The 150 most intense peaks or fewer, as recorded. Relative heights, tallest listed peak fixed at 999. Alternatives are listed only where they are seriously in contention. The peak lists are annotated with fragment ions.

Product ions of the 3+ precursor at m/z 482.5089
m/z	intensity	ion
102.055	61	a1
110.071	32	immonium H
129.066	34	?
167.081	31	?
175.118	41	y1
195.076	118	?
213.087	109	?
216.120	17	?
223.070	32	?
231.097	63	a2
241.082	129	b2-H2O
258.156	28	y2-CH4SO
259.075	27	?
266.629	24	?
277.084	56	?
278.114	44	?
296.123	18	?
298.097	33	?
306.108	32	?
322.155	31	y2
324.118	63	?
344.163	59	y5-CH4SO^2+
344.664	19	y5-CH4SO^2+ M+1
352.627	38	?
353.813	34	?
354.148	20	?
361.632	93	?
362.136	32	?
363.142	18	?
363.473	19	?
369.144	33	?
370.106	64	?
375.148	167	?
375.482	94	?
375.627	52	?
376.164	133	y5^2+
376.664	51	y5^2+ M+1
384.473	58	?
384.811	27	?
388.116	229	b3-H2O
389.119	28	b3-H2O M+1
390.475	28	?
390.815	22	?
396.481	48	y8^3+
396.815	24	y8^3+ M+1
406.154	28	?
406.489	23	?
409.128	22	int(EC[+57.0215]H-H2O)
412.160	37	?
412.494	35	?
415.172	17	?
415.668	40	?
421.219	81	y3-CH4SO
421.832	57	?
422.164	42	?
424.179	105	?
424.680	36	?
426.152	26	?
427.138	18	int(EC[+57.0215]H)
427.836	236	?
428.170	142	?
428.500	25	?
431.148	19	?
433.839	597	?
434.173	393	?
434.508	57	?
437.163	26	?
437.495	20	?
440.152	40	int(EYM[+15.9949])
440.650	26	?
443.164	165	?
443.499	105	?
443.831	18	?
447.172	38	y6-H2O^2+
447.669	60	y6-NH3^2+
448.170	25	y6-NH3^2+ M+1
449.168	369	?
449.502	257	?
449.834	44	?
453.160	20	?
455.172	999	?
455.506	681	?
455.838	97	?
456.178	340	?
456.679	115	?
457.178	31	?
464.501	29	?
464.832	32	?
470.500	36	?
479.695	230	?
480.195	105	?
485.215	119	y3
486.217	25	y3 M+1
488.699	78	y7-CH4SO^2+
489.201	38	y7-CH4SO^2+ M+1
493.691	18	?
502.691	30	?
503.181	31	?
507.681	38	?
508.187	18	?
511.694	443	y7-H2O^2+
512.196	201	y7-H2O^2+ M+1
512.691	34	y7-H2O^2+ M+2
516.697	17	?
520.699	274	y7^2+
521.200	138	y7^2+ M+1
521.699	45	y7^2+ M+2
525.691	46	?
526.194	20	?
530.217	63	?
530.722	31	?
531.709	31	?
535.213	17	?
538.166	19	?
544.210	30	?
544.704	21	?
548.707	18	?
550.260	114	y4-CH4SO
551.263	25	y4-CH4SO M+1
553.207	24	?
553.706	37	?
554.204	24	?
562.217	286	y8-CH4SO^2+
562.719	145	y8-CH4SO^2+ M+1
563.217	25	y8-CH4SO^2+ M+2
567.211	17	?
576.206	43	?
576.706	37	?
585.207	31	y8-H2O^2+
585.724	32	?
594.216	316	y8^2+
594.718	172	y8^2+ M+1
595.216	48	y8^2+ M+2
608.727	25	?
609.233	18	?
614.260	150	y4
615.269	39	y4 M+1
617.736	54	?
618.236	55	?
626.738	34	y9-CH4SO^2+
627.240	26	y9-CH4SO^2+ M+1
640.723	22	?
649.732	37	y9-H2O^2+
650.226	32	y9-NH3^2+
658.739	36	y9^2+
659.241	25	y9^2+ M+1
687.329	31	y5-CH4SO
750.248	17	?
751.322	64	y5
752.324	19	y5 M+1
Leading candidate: EEM[+15.9949]EC[+57.0215]HEYM[+15.9949]R (very high, 99%)
Mods: oxidation on M3, carbamidomethylation on C5 and oxidation on M9
Chemical formula: C56H84N16O23S3
Mass error: -0.6 ppm
Share of listed intensity explained: 35%
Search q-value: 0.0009

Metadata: Experimental condition: run type: standard; material: synthetic tryptic peptide pool. For these measurements the instrument was Orbitrap Fusion ETD and fragmentation was done by HCD. These are synthetic peptides, not a digest.